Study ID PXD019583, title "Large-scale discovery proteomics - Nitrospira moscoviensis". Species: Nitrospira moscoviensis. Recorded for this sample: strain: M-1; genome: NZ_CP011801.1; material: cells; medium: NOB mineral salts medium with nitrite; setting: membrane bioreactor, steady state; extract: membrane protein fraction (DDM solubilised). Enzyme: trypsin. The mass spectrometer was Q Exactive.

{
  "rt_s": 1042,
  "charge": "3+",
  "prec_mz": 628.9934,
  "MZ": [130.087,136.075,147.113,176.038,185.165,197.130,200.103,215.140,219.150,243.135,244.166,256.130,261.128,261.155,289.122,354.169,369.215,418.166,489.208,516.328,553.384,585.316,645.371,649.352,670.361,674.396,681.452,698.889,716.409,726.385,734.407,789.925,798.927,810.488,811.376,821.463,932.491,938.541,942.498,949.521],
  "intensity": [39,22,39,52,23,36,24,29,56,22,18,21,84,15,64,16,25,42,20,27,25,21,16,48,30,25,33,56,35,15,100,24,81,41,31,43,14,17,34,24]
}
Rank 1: (+27.99)-M(+15.99)IEAVARQPEAEGRVGK
Estimated probability: 0.90
Modified residues: formylation on the N-terminus and oxidation on M1 | Elemental formula: C78H133N25O27S | Error: +3.2 ppm | Explained intensity: 60% | Bond coverage: 10 of 16 | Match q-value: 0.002 | Protein: ATP synthase subunit c (atpE, A0A0K2GHY7) | Residues: 22-38 | Organism: Nitrospira moscoviensis | Observed mass: 1883.958 Da
Fragment matches:
y14 2+	734.407
a2	261.128
y15 2+	798.927
b2	289.122
y13 2+	698.889
b1	176.038
y12 2+	649.352
b3	418.166
y1-NH3	130.087
y1	147.113
y7	716.409
y9	942.498
internal-IE-CO	215.140
y5	516.328
y15-H2O 2+	789.925
internal-IE	243.135
b4	489.208
b3-CH4SO	354.169
y6	645.371